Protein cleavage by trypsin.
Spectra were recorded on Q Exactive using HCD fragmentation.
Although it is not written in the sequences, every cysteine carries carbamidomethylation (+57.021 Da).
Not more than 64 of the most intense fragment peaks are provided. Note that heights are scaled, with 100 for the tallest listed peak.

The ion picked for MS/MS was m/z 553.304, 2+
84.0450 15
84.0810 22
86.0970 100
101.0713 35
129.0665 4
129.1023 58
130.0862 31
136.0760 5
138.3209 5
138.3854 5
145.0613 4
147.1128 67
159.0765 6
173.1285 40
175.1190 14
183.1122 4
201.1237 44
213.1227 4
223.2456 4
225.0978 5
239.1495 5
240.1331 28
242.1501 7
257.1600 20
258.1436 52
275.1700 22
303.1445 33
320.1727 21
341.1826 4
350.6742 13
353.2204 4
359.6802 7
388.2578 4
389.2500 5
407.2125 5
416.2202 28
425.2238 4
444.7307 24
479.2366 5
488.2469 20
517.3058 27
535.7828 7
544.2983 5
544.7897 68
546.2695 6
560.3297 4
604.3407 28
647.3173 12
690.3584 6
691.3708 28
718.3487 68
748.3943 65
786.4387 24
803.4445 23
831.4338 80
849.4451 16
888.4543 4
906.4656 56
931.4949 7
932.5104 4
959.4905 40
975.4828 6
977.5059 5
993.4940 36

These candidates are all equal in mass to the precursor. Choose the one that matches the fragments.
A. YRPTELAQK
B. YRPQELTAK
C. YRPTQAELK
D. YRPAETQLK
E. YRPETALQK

YRPETALQK, labeled E. Matched b and y ion counts: 8 for A, 6 for B, 4 for C, 7 for D and 13 for E.

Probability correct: 0.99
Annotated peaks: [(147.1128, "y1"), (275.1700, "y2"), (388.2578, "y3"), (560.3297, "y5"), (786.4387, "y7"), (320.1727, "b2"), (546.2695, "b4"), (647.3173, "b5"), (718.3487, "b6"), (359.6802, "b6²⁺"), (831.4338, "b7"), (416.2202, "b7²⁺"), (959.4905, "b8"), (129.1023, "y1-H2O"), (130.0862, "y1-NH3"), (257.1600, "y2-H2O"), (258.1436, "y2-NH3"), (303.1445, "b2-NH3"), (350.6742, "b6-H2O²⁺"), (407.2125, "b7-H2O²⁺"), (690.3584, "a6"), (803.4445, "a7"), (931.4949, "a8"), (544.2983, "precursor-H2O²⁺"), (544.7897, "precursor-NH3²⁺"), (242.1501, "int. LQ"), (84.0450, "Imm-E-H2O"), (84.0810, "Imm-K-NH3"), (86.0970, "Imm-L/I"), (101.0713, "Imm-Q"), (136.0760, "Imm-Y")]